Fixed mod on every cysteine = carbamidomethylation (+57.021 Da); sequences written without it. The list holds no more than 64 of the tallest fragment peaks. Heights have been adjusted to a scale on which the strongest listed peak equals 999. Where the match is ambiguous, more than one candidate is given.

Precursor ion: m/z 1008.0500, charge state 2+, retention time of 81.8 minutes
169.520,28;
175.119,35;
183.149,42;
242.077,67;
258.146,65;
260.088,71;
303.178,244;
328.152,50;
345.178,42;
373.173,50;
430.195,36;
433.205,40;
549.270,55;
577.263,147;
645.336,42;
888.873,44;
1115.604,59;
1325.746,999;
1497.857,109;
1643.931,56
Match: DSGLFGIPLTILLEQDQR (high, 90%)
Modifications: none; Calculated mass: 2014.0735 Da; Precursor error: +5.9 ppm; Explained intensity: 80%; Bond coverage: 7 of 17; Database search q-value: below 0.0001; Residues the ladder does not order: D1-G3, F5-G6, P8-L9, T10-D16
Explained peaks: 175.119 y1, 303.178 y2, 1115.604 y9, 1325.746 y11, 260.088 b3, 373.173 b4, 577.263 b6, 242.077 b3-18, 345.178 a4, 549.270 a6, 258.146 int. SGL

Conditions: The biological material was derived from Mus musculus. EVs isolated from conditioned media of GAN-KP cells; proteins analysed by LC-MS/MS on a Q Exactive and searched against SwissProt Mus musculus. The sample: strain: GAN-KP gastric cancer cells; material: extracellular vesicles from conditioned medium. The digest was prepared with trypsin. Instrument: Q Exactive.